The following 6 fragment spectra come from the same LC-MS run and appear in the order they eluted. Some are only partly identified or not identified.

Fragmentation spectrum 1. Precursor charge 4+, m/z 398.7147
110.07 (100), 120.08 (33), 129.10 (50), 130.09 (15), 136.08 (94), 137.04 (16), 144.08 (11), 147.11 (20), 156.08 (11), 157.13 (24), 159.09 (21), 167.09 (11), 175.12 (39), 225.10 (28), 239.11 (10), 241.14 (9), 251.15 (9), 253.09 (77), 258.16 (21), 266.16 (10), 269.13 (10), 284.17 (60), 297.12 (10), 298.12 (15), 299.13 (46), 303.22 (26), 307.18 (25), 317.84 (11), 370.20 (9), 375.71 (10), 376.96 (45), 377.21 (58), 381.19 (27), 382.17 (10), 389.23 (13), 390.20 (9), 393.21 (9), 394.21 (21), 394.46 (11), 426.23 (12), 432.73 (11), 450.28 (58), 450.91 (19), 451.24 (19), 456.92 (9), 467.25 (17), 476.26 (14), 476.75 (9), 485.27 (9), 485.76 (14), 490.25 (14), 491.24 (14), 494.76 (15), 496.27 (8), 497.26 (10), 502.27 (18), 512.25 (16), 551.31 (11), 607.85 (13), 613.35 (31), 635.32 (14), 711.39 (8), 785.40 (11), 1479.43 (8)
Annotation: {"y1 +R": 175.12, "y2 +K": 303.22, "y3 +F": 450.28, "y4 +Y": 613.35, "y4++": 307.18, "y5++ +H": 375.71, "y6++ +T": 426.23, "y7++ +H": 494.76, "y8++ +L": 551.31, "y9++ +L": 607.85, "y11+++ +HH[Oxidation]": 502.27, "y11++++": 376.96, "b2 +SH": 225.10, "b4 +H[Oxidation]L": 491.24, "b8++": 490.25, "y7-H2O++": 485.76, "p-H2O++++": 394.21, "internal HT": 239.11, "internal LH": 251.15, "imm(H)": 110.07, "imm(F)": 120.08, "imm(Y)": 136.08, "y11++++ 13C": 377.21, "p-H2O++++ 13C": 394.46}
Candidates, best first: {"SHH[Oxidation]LLHTHYFKR": "likely", "SH[Oxidation]HLLHTHYFKR": "long shot"}
These differ only in where the modification sits.

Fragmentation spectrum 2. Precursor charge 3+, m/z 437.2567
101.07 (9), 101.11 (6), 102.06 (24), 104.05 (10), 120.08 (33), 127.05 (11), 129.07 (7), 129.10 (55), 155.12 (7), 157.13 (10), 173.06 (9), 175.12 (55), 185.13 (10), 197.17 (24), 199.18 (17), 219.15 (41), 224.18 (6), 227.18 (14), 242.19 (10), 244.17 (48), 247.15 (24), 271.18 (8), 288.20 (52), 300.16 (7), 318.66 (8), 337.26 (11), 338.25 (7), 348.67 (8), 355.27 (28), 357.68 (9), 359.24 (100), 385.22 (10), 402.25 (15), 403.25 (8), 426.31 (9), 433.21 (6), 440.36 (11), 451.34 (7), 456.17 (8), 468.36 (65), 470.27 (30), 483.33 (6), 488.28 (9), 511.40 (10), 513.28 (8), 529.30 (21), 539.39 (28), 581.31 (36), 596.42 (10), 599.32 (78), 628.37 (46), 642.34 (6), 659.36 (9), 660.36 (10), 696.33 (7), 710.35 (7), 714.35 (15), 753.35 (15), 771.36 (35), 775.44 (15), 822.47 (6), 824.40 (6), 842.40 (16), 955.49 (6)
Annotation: {"y1 +R": 175.12, "y2 +L": 288.20, "y3 +A": 359.24, "y4 +E": 488.28, "y5 +E[Dehydrated]": 599.32, "y5++": 300.16, "y6 +D": 714.35, "y6++": 357.68, "y7 +G": 771.36, "y8 +A": 842.40, "y9 +L": 955.49, "b2 +KL": 242.19, "b3 +L": 355.27, "b4 +L": 468.36, "b5 +A": 539.39, "b6 +G": 596.42, "b8 +DE[Dehydrated]": 822.47, "y2-NH3": 271.18, "y4-H2O": 470.27, "y5-H2O": 581.31, "y6-H2O": 696.33, "y6-H2O++": 348.67, "y7-H2O": 753.35, "y8-H2O": 824.40, "b2-H2O": 224.18, "b3-H2O": 337.26, "b3-NH3": 338.25, "b4-NH3": 451.34, "a1": 101.11, "a4": 440.36, "a5": 511.40, "internal AG-CO": 101.07, "internal AG": 129.07, "internal LA-CO": 157.13, "internal GD": 173.06, "internal LA": 185.13, "internal LL-CO": 199.18, "internal LL": 227.18, "imm(E)": 102.06}
Candidates, best first: {"KLLLAGDE[Dehydrated]EALR": "likely", "KLLLAGDEE[Dehydrated]ALR": "long shot"}
These differ only in where the modification sits.

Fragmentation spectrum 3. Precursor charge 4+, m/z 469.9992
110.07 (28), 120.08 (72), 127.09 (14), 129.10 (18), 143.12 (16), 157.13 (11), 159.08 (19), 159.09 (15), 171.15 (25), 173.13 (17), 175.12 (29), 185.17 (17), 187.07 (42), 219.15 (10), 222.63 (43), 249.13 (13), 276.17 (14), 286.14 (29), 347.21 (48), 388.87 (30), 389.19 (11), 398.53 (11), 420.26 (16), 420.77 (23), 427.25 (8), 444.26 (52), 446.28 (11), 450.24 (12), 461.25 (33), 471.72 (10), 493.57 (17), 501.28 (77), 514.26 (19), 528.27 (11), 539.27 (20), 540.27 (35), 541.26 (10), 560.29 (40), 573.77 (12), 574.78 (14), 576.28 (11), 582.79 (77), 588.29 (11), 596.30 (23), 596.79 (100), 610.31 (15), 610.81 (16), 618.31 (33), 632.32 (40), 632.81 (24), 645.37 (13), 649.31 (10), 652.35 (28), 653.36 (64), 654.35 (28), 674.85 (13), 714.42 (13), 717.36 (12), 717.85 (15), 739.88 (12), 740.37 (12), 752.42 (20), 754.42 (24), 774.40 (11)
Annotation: {"y1 +R": 175.12, "y2 +T": 276.17, "y3 +A": 347.21, "y4 +P": 444.26, "y4++": 222.63, "y5 +G": 501.28, "y13++": 739.88, "y13+++": 493.57, "y15+++ +TV": 560.29, "b10++": 596.79, "b11++ +A": 632.32, "b13++ +LG": 717.36, "b10-NH3++": 588.29, "a2": 171.15, "imm(H)": 110.07, "imm(F)": 120.08}
Candidates, best first: {"VVTVFTEQIHALGPATR with a potassium ion in place of a proton (+37.956 Da); the site is not settled": "very likely"}

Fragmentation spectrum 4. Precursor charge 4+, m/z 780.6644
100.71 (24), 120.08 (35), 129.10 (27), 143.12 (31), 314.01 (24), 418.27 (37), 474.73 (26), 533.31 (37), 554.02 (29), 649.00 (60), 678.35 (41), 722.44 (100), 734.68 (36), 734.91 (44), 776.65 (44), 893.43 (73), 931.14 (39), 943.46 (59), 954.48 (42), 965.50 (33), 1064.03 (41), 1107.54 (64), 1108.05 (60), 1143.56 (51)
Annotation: {"y9": 965.50, "y16++": 893.43, "y19++ +EIV": 1064.03, "y20++ +S": 1107.54, "b7": 722.44, "b8++ +L": 418.27, "b21++": 1143.56, "y1-H2O": 129.10}
Candidates, best first: {"ARPIVANLASEIVIETDNLPMATYPAAIK with a calcium ion in place of two protons (+37.947 Da); the site is not settled": "toss-up"}

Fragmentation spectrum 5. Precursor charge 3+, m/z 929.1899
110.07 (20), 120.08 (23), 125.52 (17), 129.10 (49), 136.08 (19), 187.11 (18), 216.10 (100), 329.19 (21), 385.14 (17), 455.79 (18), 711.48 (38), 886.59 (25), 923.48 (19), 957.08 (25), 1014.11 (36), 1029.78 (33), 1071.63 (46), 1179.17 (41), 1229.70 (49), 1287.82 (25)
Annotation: {"y7": 711.48, "y12": 1287.82, "y19++": 1014.11, "y20++ +D": 1071.63, "b2 +TN": 216.10, "b3 +L": 329.19, "y1-H2O": 129.10, "imm(Y)": 136.08}
Candidates, best first: {"TNLTDVDN[Deamidated]GVNILQYLTAKPAAVILK": "long shot", "TNLTDVDNGVN[Deamidated]ILQYLTAKPAAVILK": "long shot"}
These differ only in where the modification sits.

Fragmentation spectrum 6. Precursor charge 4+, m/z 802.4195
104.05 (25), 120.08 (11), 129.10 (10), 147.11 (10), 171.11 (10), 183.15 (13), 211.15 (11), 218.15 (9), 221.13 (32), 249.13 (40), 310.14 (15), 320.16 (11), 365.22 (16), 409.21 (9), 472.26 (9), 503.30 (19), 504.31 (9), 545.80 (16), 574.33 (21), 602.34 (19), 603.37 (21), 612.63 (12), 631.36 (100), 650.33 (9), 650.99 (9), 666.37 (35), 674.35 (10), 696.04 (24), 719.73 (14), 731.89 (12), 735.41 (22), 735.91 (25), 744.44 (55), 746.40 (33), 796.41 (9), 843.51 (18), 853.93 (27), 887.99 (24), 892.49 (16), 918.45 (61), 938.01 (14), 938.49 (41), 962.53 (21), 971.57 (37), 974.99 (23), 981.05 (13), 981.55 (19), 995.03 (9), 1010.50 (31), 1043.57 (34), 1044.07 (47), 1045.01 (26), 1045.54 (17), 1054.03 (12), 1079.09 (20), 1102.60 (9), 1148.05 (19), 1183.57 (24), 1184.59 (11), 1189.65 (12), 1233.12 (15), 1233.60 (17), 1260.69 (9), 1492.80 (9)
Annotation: {"y1 +K": 147.11, "y2 +A": 218.15, "y3 +F": 365.22, "y9": 962.53, "y14++": 746.40, "y17++ +AVL": 887.99, "y19++ +SV": 981.05, "y1-H2O": 129.10, "y21-NH3++": 1079.09, "imm(M)": 104.05, "imm(F)": 120.08, "y19++ 13C": 981.55}
Candidates, best first: {"MSSGELGATAQNVSVAVLPPDVVAEVNAIFAK, carrying a sodium ion in place of a proton (+21.982 Da) at an undetermined site": "toss-up"}

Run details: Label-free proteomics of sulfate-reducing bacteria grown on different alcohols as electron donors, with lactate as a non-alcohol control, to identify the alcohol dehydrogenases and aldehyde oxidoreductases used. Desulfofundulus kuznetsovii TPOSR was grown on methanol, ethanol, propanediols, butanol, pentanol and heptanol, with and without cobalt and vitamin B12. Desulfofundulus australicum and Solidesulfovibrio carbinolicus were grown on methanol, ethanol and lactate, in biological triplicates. Sample details: material: cells; genotype: wild type; treatment: electron donor: methanol; dose: 20 mM; medium: sulfate basal medium with cobalt and vitamin B12; time: mid-exponential phase. Digestion protease: trypsin. Fragmentation by HCD; spectra measured on Orbitrap Exploris 480.